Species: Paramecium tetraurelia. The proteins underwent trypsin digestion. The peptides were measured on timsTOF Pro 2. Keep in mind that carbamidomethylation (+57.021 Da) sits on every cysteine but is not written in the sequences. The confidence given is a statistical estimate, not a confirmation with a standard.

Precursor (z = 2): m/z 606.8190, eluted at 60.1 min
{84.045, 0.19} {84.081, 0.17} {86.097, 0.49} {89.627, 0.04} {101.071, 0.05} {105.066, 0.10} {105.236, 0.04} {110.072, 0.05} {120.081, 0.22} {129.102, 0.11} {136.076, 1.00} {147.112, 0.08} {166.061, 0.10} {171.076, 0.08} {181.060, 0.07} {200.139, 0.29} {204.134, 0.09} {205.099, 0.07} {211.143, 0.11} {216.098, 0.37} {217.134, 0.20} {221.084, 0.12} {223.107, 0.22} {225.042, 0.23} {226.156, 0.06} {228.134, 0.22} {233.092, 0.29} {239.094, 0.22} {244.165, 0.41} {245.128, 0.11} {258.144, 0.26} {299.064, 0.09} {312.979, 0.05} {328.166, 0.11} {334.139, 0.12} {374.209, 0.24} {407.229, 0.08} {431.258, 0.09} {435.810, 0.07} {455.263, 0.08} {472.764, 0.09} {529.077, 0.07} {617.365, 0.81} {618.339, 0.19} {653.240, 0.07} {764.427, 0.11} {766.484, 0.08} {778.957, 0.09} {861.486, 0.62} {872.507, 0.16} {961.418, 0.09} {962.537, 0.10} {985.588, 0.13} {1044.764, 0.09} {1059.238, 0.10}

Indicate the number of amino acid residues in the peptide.
10 residues.

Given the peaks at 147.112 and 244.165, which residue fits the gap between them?
The distance between the peaks is 97.053, which fits the residue mass of proline (P), 97.053.

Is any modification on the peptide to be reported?
No, there is none to report.

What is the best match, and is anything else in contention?
1. YSTPFPLYPK - firm, 99%

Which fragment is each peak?
84.081 -> imm(K-17), 86.097 -> imm(L/I), 120.081 -> imm(F), 129.102 -> y1-18, 136.076 -> imm(Y), 147.112 -> y1, 211.143 -> internal-PL, 217.134 -> internal-PF-28, 223.107 -> a2, 226.156 -> y2-18, 233.092 -> b2-18, 244.165 -> y2, 245.128 -> internal-PF, 334.139 -> b3-18, 374.209 -> y6-17^2, 407.229 -> y3, 455.263 -> internal-PFPL, 472.764 -> y8-18^2, 617.365 -> y5, 764.427 -> y6, 861.486 -> y7, 962.537 -> y8

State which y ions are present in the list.
y1, y2, y3, y5, y6, y7 and y8.

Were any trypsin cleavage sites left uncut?
Missed cleavages: none.